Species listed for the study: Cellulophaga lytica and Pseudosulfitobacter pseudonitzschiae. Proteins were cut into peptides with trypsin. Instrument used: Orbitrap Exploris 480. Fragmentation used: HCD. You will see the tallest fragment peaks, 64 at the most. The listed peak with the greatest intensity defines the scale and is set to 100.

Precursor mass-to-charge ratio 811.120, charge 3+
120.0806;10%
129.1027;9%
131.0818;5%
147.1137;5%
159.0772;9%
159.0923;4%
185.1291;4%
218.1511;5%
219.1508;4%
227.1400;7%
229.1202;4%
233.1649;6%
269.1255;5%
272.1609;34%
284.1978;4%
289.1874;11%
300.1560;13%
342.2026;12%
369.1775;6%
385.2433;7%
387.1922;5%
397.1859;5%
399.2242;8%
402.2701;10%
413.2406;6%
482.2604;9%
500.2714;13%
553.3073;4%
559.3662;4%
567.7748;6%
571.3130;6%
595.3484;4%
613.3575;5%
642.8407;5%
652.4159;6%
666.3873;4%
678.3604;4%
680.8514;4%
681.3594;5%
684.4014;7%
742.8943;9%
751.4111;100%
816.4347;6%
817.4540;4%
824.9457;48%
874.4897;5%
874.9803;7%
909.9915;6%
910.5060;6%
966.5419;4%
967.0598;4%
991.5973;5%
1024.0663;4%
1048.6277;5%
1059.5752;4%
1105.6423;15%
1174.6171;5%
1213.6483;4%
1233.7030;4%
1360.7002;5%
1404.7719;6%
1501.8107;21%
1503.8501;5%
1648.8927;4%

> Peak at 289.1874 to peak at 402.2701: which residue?
A difference of 113.0827 is observed; it matches leucine or isoleucine (L/I), residue mass 113.0841.

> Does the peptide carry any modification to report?
No, nothing to report.

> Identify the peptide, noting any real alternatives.
SALLDLAVFPGNQGGPLEHIIAAK
Chance of being right: 0.99

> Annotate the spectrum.
147.1137 = y1 +K, 218.1511 = y2 +A, 289.1874 = y3 +A, 402.2701 = y4 +I, 652.4159 = y6 +HI, 991.5973 = y9 +PLE, 1048.6277 = y10 +G, 1105.6423 = y11 +G, 1233.7030 = y12 +Q, 1404.7719 = y14 +GN, 1501.8107 = y15 +P, 751.4111 = y15 2+, 1648.8927 = y16 +F, 824.9457 = y16 2+, 874.4897 = y17 2+ +V, 909.9915 = y18 2+ +A, 966.5419 = y19 2+ +L, 1024.0663 = y20 2+ +D, 159.0772 = b2 +SA, 272.1609 = b3 +L, 385.2433 = b4 +L, 500.2714 = b5 +D, 613.3575 = b6 +L, 684.4014 = b7 +A, 129.1027 = y1-H2O, 742.8943 = y15-NH3 2+, 816.4347 = y16-NH3 2+, 482.2604 = b5-H2O, 595.3484 = b6-H2O, 666.3873 = b7-H2O, 131.0818 = a2, 185.1291 = internal AL, 229.1202 = internal LD, 269.1255 = internal PGN, 284.1978 = internal LAV, 300.1560 = internal DLA, 342.2026 = internal LLD, 397.1859 = internal PGNQ, 399.2242 = internal DLAV, 413.2406 = internal ALLD, 120.0806 = immonium F